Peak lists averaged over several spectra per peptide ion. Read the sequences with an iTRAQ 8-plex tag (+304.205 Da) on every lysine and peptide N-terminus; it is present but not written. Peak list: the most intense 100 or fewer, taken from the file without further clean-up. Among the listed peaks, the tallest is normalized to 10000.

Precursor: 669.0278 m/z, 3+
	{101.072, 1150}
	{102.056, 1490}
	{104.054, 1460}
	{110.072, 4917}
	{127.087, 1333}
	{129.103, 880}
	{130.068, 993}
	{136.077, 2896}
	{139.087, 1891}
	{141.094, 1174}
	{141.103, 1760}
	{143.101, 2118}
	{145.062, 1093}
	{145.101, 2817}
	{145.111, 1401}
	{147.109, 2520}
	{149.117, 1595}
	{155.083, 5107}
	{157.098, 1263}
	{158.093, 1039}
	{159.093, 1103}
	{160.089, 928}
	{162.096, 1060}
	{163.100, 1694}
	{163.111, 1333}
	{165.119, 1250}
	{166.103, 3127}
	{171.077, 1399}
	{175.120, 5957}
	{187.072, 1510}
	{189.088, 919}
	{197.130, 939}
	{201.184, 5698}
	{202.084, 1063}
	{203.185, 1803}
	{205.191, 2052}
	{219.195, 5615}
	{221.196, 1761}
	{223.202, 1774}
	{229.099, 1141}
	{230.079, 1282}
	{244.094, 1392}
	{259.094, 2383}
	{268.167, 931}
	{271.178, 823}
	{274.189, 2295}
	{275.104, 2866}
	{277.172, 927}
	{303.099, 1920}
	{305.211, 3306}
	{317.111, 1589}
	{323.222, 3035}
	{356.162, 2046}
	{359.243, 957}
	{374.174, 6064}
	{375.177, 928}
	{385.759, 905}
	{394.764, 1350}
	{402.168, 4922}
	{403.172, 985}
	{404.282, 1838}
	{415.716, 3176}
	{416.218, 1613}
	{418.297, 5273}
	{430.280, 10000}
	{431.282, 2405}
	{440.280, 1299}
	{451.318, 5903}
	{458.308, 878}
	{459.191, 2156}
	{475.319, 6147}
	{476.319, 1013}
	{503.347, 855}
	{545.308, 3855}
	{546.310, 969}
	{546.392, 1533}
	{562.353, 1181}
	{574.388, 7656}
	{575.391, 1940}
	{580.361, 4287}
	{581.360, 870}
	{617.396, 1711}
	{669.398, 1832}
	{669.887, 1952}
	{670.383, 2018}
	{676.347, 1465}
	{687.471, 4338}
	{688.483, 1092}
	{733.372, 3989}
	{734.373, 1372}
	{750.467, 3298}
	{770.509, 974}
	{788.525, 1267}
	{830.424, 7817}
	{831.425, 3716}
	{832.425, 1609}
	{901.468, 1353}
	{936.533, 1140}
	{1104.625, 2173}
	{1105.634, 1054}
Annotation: 175.12 = y1 +R, 359.24 = y3 +AI, 430.28 = y4 +A, 545.31 = y5 +N[Deamidated], 676.35 = y6 +M, 733.37 = y7 +G, 830.42 = y8 +P, 415.72 = y8++, 901.47 = y9 +A, 418.30 = b1 +I, 475.32 = b2 +G, 574.39 = b3 +V, 687.47 = b4 +L, 788.53 = b5 +T, 1104.63 = b9, 158.09 = y1-NH3, 271.18 = y2-NH3, 770.51 = b5-H2O, 546.39 = a3, 202.08 = int(SGG), 230.08 = int(GGD), 244.09 = int(GDA), 317.11 = int(SGGD), 104.05 = imm M, 305.21 = whole tag, 416.22 = y8++ M+1, 431.28 = y4 M+1, 476.32 = b2 M+1, 546.31 = y5 M+1, 575.39 = b3 M+1, 688.48 = b4 M+1, 734.37 = y7 M+1, 831.43 = y8 M+1, 832.43 = y8 M+2, 1105.63 = b9 M+1
ID: IGVLTSGGDAPGMN[Deamidated]AAIR [99%]
From protein: ATP-dependent 6-phosphofructokinase isozyme 1 (pfkA, P0A796)
Position in protein: 5-22
Species: Escherichia coli
Order not shown by the fragments: S6-D9, A16-I17

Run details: The material is from Escherichia coli. Fragment ions were generated by HCD.